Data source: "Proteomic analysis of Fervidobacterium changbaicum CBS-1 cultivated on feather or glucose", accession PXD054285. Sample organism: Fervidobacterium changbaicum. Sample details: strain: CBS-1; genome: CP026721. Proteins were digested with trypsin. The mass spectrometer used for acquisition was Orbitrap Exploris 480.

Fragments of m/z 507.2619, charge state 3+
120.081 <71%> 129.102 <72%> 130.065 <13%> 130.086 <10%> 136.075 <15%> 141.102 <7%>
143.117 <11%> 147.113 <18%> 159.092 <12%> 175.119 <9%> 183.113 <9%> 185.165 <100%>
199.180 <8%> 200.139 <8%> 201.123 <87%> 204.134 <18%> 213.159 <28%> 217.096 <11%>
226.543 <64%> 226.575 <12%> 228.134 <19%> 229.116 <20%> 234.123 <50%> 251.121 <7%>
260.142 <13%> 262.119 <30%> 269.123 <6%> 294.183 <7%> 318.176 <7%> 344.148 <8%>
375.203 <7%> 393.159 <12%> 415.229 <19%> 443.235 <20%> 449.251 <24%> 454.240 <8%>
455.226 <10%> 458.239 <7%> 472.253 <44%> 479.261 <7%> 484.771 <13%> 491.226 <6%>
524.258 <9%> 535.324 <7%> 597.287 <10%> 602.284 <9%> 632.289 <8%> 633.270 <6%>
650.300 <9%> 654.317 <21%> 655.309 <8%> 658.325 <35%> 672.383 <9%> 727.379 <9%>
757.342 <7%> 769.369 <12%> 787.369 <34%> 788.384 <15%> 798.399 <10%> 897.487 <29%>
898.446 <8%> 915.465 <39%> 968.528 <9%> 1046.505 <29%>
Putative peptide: VLNFMKEWGPNGK
Assignment confidence: 0.99
PTMs: none | Error: -1.0 ppm | Share of listed intensity explained: 59% | Backbone bonds with an ion: 11 of 12 | Source protein: ABC transporter substrate-binding protein (CBS1_05560, A0ABX5QRY7)
Peak assignments:
y1 +K: 147.113
y2 +G: 204.134
y3 +N: 318.176
y4 +P: 415.229
y5 +G: 472.253
y6 +W: 658.325
y7 +E: 787.369
y8 +K: 915.465
y8++: 458.239
y9 +M: 1046.505
y10++ +F: 597.287
y11++ +N: 654.317
b2 +VL: 213.159
y1-H2O: 129.102
y1-NH3: 130.086
y5-NH3: 455.226
y7-H2O: 769.369
y8-NH3: 898.446
a2: 185.165
int LN-CO: 200.139
int LN: 228.134
int NF-CO: 234.123
int MK: 260.142
int NF: 262.119
int GPN: 269.123
int LNF: 375.203
int NFM: 393.159
immonium F: 120.081
immonium W: 159.092